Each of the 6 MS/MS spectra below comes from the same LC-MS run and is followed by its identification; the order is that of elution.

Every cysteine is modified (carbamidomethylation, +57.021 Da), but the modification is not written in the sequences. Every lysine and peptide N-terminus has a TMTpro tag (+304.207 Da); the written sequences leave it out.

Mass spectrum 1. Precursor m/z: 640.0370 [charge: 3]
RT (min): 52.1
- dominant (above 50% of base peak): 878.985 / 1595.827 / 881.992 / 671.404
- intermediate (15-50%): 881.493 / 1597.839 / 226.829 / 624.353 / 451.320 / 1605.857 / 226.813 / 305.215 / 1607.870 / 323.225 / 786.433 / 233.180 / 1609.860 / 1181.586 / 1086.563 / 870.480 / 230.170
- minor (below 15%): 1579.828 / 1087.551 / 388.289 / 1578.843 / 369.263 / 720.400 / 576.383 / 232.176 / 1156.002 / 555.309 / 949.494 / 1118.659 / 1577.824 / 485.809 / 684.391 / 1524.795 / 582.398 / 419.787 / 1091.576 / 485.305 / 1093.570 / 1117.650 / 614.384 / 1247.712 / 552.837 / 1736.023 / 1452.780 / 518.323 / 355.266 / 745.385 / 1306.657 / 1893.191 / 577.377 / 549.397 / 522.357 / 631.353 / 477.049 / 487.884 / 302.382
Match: KTMYDGYK (99%)
Residues the ladder does not order: none
Interpreted peaks: y1 = 451.32 | y2 = 614.38 | y3 = 671.40 | y4 = 786.43 | y5 = 949.49 | y7 = 1181.59 | b1²⁺ = 369.26 | b2²⁺ = 419.79 | b3²⁺ = 485.31 | b5²⁺ = 624.35 | cleaved tag = 305.22 | b3²⁺ iso1 = 485.81

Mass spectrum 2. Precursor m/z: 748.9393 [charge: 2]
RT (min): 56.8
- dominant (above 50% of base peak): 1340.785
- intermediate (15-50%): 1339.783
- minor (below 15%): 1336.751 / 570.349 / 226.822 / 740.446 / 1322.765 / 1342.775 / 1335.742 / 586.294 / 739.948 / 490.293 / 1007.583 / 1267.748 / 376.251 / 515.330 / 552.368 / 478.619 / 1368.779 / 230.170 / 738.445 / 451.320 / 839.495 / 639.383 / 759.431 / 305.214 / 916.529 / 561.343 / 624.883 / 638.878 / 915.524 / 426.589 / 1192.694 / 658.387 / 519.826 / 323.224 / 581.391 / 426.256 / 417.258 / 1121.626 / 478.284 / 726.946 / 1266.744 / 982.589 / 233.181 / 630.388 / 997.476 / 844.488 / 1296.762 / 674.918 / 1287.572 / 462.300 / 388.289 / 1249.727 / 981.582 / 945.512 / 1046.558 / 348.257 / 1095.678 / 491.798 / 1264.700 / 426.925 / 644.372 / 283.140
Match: ANPATWTK (99%)
Residues the ladder does not order: P3-A4
Interpreted peaks: y1 = 451.32 | y2 = 552.37 | y3 = 738.45 | y4 = 839.50 | y6 = 1007.58 | y7 = 1121.63 | b1 = 376.25 | b2 = 490.29 | b4 = 658.39 | b5 = 759.43 | b6 = 945.51 | b7 = 1046.56 | a1 = 348.26 | a2 = 462.30 | a4 = 630.39 | cleaved tag = 305.21

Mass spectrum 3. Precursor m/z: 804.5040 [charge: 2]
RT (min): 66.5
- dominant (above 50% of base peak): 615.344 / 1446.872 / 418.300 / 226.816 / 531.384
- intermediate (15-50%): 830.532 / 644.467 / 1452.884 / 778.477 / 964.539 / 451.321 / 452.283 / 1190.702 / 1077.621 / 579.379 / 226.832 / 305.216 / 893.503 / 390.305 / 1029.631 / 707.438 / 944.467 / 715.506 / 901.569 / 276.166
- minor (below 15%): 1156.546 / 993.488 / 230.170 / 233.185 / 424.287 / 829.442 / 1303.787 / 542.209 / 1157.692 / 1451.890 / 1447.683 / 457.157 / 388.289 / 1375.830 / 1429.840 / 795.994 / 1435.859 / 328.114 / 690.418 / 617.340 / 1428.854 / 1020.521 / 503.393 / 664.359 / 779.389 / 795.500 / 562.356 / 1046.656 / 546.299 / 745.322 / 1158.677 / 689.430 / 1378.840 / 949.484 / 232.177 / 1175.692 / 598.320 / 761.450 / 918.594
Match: LIIADAQQK (99%)
Residues the ladder does not order: none
Interpreted peaks: y1 = 451.32 | y2 = 579.38 | y3 = 707.44 | y4 = 778.48 | y5 = 893.50 | y6 = 964.54 | y7 = 1077.62 | y8 = 1190.70 | b1 = 418.30 | b2 = 531.38 | b3 = 644.47 | b4 = 715.51 | b5 = 830.53 | b6 = 901.57 | b7 = 1029.63 | b8 = 1157.69 | y2-NH3 = 562.36 | y3-H2O = 689.43 | y3-NH3 = 690.42 | y4-NH3 = 761.45 | a1 = 390.31 | a2 = 503.39 | p-H2O²⁺ = 795.50 | p-NH3²⁺ = 795.99 | cleaved tag = 305.22

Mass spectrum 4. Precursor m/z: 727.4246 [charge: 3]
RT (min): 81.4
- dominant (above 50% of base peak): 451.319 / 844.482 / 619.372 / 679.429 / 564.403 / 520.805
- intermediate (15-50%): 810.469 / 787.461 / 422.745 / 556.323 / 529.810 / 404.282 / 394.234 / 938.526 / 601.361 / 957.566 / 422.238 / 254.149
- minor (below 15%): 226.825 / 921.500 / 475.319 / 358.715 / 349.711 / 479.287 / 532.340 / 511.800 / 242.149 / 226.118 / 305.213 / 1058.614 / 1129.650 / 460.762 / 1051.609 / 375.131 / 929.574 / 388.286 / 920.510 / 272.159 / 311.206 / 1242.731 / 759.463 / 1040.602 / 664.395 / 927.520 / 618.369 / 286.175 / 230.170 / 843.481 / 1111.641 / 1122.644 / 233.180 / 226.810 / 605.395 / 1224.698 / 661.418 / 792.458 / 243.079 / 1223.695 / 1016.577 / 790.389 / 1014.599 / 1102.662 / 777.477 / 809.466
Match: VAGSPAGITALQMDIK (99%)
Residues the ladder does not order: P5-A6
Interpreted peaks: y1 = 451.32 | y2 = 564.40 | y3 = 679.43 | y4 = 810.47 | y5 = 938.53 | y6 = 1051.61 | y7 = 1122.64 | y8 = 1223.70 | b1 = 404.28 | b2 = 475.32 | b3 = 532.34 | b4 = 619.37 | b6 = 787.46 | b7 = 844.48 | b8 = 957.57 | b9 = 1058.61 | b10 = 1129.65 | b11 = 1242.73 | y3-H2O = 661.42 | y4-H2O = 792.46 | y5-H2O = 920.51 | y5-NH3 = 921.50 | y5-H2O²⁺ = 460.76 | b4-H2O = 601.36 | b9-H2O = 1040.60 | b10-H2O = 1111.64 | a6 = 759.46 | a8 = 929.57 | internal-PAG = 226.12 | internal-LQ = 242.15 | internal-GIT-H2O = 254.15 | internal-GIT = 272.16 | internal-ITA = 286.18 | internal-QMD = 375.13 | cleaved tag = 305.21 | y8 iso1 = 1224.70

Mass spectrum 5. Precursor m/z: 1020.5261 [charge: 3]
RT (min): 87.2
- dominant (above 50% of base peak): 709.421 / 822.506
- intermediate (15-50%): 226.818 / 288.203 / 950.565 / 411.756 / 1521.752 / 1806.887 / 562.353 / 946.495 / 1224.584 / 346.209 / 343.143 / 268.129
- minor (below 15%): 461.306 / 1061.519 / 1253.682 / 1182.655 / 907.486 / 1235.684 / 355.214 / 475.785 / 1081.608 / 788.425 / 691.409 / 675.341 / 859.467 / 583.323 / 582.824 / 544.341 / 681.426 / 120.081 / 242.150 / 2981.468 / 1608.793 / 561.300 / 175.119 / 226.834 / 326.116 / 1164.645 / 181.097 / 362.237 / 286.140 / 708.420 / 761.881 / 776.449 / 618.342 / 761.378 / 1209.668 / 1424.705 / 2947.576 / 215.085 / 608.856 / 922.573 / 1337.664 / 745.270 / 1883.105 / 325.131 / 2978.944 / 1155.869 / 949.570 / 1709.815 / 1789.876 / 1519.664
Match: GVTFLQMTAPTSPSIYDSALNASDIR (99%)
Residues the ladder does not order: A22-D24
Interpreted peaks: y1 = 175.12 | y2 = 288.20 | y5 = 561.30 | y6 = 675.34 | y7 = 788.43 | y8 = 859.47 | y9 = 946.50 | y10 = 1061.52 | y11 = 1224.58 | y12 = 1337.66 | y13 = 1424.71 | y14 = 1521.75 | y14²⁺ = 761.38 | y15 = 1608.79 | y16 = 1709.82 | y17 = 1806.89 | b1 = 362.24 | b2 = 461.31 | b3 = 562.35 | b4 = 709.42 | b5 = 822.51 | b6 = 950.57 | b7 = 1081.61 | b8 = 1182.66 | b9 = 1253.68 | y17-NH3 = 1789.88 | b3-H2O = 544.34 | b4-H2O = 691.41 | b8-H2O = 1164.65 | b9-H2O = 1235.68 | a4 = 681.43 | a6 = 922.57 | internal-LQ = 242.15 | internal-PTS-H2O = 268.13 | internal-PTS = 286.14 | imm F = 120.08 | y14²⁺ iso1 = 761.88

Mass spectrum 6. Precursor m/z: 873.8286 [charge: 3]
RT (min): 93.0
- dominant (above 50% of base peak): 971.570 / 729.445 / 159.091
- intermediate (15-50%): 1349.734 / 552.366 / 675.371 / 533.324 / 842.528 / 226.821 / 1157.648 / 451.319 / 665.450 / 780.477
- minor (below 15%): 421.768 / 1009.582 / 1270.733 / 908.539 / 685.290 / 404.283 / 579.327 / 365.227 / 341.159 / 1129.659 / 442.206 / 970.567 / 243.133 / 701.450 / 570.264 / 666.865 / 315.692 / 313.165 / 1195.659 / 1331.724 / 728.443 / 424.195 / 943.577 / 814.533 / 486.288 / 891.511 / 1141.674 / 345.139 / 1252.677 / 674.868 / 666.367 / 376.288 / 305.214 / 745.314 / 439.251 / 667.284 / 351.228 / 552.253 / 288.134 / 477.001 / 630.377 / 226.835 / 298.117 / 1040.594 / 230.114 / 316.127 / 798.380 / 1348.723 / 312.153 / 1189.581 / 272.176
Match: VEPVIEWIPGWTQDLTK (99%)
Residues the ladder does not order: none
Interpreted peaks: y1 = 451.32 | y2 = 552.37 | y3 = 665.45 | y4 = 780.48 | y5 = 908.54 | y6 = 1009.58 | y7 = 1195.66 | y8 = 1252.68 | y9 = 1349.73 | y9²⁺ = 675.37 | b1 = 404.28 | b2 = 533.32 | b3 = 630.38 | b4 = 729.45 | b5 = 842.53 | b6 = 971.57 | b7 = 1157.65 | b8 = 1270.73 | y5-NH3 = 891.51 | y9-H2O = 1331.72 | y9-H2O²⁺ = 666.37 | a1 = 376.29 | a4 = 701.45 | a5 = 814.53 | a6 = 943.58 | a7 = 1129.66 | internal-TQ = 230.11 | internal-IE = 243.13 | internal-WT = 288.13 | internal-EW-H2O = 298.12 | internal-EW = 316.13 | internal-PGW = 341.16 | internal-TQD = 345.14 | internal-EPVI = 439.25 | internal-PGWT = 442.21 | internal-PGWTQ = 570.26 | internal-PGWTQD = 685.29 | imm W = 159.09 | cleaved tag = 305.21 | y9-H2O²⁺ iso1 = 666.87

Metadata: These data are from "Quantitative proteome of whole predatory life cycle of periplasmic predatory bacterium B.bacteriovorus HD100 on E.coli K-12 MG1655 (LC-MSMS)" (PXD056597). The material is from Bdellovibrio bacteriovorus HD100. The study measures the proteome of the predatory bacterium Bdellovibrio bacteriovorus HD100 across its whole predatory life cycle on Escherichia coli K-12 MG1655 prey, sampling from 15 min to 7 h after mixing, plus attack-phase predator and prey-only controls. Each biological replicate (five in total) was TMTpro 18-plex labelled with a pooled reference, then fractionated at high pH before LC-MS/MS. Sample details: strain: HD100 and K-12 MG1655; material: cell pellet; genotype: wild type; medium: Ca/HEPES buffer. For digestion, trypsin was used. Instrument: Orbitrap Fusion Lumos.